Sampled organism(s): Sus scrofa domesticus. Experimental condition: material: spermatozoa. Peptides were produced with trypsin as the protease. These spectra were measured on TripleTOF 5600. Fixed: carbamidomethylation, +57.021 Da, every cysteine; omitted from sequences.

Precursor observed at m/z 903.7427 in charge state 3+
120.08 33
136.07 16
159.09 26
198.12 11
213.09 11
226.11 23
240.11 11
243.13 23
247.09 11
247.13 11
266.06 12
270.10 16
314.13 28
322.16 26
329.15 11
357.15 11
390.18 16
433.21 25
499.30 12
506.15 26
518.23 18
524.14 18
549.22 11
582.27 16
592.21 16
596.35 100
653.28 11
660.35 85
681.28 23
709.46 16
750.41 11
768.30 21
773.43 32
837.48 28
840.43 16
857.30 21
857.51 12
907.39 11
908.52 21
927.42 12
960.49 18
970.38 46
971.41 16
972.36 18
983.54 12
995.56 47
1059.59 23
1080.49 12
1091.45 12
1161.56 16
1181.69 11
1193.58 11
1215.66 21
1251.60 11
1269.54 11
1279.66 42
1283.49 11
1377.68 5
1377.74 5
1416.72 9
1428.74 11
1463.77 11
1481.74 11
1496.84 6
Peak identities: 322.16 y2 +M(ox)R | 660.35 y5 +PQI | 773.43 y6 +L | 1279.66 y11 | 524.14 b4 | 857.30 b6 +FW | 970.38 b7 +L | 1283.49 b10 +PDT | 499.30 y4-64 | 995.56 y9-64 | 1463.77 y13-64 | 506.15 b4-18 | 314.13 internal-PDT | 120.08 imm(F) | 136.07 imm(Y)
Match: M(ox)CSEFWLPDTFGYSAQLPQIM(ox)R
Probability correct: 90%
Monoisotopic mass: 2708.2073 Da
Precursor error: -0.4 ppm
Intensity explained: 36%
Cleavages seen: 8 of 21
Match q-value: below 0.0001
Measured neutral mass: 2708.206 Da